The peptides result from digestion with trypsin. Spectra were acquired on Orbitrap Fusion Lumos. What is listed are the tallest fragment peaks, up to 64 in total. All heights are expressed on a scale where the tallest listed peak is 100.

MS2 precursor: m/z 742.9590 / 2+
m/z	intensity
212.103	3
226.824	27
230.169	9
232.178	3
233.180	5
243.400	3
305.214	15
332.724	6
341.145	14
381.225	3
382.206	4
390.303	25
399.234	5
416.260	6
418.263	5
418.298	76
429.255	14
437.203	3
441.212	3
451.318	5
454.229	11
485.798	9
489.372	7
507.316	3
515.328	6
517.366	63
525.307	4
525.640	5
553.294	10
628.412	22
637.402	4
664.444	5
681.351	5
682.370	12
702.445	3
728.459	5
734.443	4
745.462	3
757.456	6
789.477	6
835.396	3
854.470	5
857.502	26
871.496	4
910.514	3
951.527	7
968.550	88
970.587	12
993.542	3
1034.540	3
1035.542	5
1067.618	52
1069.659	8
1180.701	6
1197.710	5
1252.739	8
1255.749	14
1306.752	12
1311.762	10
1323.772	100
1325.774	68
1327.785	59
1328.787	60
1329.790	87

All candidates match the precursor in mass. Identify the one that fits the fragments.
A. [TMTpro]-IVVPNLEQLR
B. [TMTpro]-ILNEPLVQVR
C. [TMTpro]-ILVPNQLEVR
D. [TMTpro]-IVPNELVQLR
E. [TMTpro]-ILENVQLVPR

D; [TMTpro]-IVPNELVQLR.

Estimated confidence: confident, 99%
Fragment assignments: y3 416.260, y4 515.328, y5 628.412, y6 757.456, y7 871.496, y8 968.550, y9 1067.618, b1 418.298, b2 517.366, b4 728.459, b5 857.502, b6 970.587, b7 1069.659, b8 1197.710, y3-NH3 399.234, y7-NH3 854.470, y8-NH3 951.527, y9-H2O 2+ 525.307, a1 390.303, a2 489.372, precursor-NH3 2+ 734.443, internal PN 212.103, internal PNE 341.145, internal PNEL 454.229, internal PNELV 553.294, internal PNELVQ 681.351, whole tag 305.214